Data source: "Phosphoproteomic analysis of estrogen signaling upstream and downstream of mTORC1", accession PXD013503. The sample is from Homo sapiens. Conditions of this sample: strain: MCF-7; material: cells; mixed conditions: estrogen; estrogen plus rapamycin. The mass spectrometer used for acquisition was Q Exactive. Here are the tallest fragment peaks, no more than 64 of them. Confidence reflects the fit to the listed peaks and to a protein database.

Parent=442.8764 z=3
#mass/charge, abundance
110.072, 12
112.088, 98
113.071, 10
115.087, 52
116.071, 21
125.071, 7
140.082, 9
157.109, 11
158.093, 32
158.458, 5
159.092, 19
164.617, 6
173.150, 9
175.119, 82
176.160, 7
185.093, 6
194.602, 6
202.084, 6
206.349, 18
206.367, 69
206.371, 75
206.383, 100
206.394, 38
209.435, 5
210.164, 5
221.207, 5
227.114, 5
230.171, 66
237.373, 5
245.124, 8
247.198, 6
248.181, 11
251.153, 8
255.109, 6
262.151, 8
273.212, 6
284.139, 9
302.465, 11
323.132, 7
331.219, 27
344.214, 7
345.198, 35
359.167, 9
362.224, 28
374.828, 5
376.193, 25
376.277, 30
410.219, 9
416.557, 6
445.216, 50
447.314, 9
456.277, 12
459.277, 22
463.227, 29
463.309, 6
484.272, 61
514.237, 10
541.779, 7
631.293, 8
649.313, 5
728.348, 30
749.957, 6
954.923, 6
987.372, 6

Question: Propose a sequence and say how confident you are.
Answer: [TMT6plex]-DRPWS[Phospho]NSR
Confidence in the match: confident

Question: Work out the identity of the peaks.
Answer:
175.119 → y1
262.151 → y2
376.193 → y3
345.198 → b1
251.153 → b2++
157.109 → y1-H2O
158.093 → y1-NH3
245.124 → y2-NH3
359.167 → y3-NH3
445.216 → y4-H3PO4
631.293 → y5-H3PO4
728.348 → y6-H3PO4
484.272 → b2-NH3
410.219 → precursor-H3PO4+++
112.088 → imm R-NH3
159.092 → imm W
230.171 → cleaved tag

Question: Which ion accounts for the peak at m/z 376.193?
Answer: The peak at m/z 376.193 belongs to y3, i.e. the last 3 residues (NSR), charge 1+.